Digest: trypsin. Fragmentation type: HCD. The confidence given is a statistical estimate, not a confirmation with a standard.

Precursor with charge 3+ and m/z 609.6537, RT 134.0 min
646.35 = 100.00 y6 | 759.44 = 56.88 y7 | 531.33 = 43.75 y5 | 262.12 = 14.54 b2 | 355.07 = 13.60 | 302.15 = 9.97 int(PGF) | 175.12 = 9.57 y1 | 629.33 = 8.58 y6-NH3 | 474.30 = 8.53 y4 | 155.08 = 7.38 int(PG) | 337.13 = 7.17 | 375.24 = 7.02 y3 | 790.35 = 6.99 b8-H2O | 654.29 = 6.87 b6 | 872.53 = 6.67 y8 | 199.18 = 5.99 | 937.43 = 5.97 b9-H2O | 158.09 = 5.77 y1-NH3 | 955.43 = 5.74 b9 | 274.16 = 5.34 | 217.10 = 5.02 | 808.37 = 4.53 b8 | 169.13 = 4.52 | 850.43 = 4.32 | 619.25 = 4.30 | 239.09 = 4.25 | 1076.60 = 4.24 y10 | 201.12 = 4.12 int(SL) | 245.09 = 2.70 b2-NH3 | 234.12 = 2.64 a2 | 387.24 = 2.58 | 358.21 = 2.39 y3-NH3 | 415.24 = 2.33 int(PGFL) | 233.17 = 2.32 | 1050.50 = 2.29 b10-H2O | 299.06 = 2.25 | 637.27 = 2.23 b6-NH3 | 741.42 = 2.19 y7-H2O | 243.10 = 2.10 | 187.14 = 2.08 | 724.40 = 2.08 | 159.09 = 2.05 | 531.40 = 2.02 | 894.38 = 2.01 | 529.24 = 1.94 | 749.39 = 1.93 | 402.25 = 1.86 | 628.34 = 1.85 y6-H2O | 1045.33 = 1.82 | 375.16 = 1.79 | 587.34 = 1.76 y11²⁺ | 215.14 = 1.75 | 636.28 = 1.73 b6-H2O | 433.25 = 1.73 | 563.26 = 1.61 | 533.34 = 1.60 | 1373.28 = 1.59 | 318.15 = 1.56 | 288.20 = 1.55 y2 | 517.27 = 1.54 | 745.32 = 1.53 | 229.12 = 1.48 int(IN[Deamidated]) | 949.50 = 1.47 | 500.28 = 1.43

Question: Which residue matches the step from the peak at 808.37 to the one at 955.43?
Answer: The spacing of 147.06 matches phenylalanine (F), whose residue mass is 147.07.

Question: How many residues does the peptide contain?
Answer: Its length is 17 residues.

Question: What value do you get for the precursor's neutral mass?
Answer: Taking the proton mass 1.00728 off the m/z and then multiplying by 3 gives 1825.939 Da.

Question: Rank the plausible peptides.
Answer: FNFSGTPGFLIN[Deamidated]GVSLR
Probability: 0.99
Alternatives: n/a

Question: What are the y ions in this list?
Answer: y1, y2, y3, y4, y5, y6, y7, y8, y10 and y11.